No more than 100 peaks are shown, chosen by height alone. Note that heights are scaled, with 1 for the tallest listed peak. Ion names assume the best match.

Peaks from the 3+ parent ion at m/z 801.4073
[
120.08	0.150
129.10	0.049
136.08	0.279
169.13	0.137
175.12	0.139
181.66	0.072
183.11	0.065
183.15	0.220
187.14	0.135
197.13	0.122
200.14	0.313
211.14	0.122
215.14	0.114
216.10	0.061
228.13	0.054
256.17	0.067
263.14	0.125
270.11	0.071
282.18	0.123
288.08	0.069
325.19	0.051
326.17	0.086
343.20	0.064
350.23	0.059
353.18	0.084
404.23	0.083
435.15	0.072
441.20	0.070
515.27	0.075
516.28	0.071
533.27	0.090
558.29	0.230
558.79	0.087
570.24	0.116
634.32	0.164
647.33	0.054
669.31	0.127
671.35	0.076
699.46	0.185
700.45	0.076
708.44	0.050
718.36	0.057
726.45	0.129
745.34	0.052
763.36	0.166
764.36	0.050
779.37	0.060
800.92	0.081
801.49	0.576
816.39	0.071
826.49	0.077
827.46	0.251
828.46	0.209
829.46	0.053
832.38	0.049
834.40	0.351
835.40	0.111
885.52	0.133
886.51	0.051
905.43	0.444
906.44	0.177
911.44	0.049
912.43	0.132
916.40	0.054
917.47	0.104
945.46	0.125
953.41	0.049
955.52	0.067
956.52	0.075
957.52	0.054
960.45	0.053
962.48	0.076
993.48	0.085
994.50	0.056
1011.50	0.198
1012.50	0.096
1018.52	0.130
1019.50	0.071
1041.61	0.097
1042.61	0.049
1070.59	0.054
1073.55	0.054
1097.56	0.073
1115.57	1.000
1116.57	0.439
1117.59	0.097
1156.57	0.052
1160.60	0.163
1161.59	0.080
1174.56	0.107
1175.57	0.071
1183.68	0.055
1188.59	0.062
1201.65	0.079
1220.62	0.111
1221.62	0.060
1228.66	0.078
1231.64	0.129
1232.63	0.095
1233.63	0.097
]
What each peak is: y1 +R 175.12 | y4 +AAS 404.23 | y5 +E 533.27 | y6 +T 634.32 | y7 +E 763.36 | y8 +A 834.40 | y9 +A 905.43 | y10 +I 1018.52 | y11 +P 1115.57 | y11²⁺ 558.29 | y12 +L 1228.66 | b2 +TL 215.14 | b3 +Q 343.20 | b8 912.43 | b9 +V 1011.50 | b10 +Y 1174.56 | y7-H2O 745.34 | y8-H2O 816.39 | y11-H2O 1097.56 | b2-H2O 197.13 | b3-H2O 325.19 | b3-NH3 326.17 | b9-H2O 993.48 | b10-H2O 1156.57 | a2 187.14 | internal LP-CO 183.15 | internal LP 211.14 | internal IAA 256.17 | internal VY 263.14 | internal PIA 282.18 | internal PVED 441.20 | internal PVEDE 570.24 | internal PVEDEV 669.31 | imm(Y) 136.08 | y11²⁺ M+1 558.79 | y7 M+1 764.36 | y8 M+1 835.40 | y9 M+1 906.44 | b9 M+1 1012.50 | y11 M+1 1116.57 | b10 M+1 1175.57
Peptide: TLQPVEDEVYLPIAAETEAASR (firm)
Modifications: none
Calculated monoisotopic mass: 2401.2013 Da
Share of listed intensity explained: 53%
Bond coverage: 14 of 21
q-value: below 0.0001
Residues the ladder does not order: T1-L2, P4-E8, A19-S21

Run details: The sample was taken from Mycobacterium tuberculosis H37Rv. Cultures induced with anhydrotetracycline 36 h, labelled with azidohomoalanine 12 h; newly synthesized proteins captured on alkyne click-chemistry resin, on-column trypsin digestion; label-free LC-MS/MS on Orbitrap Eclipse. Peptides were produced with trypsin as the protease. Acquisition was done on Orbitrap Eclipse.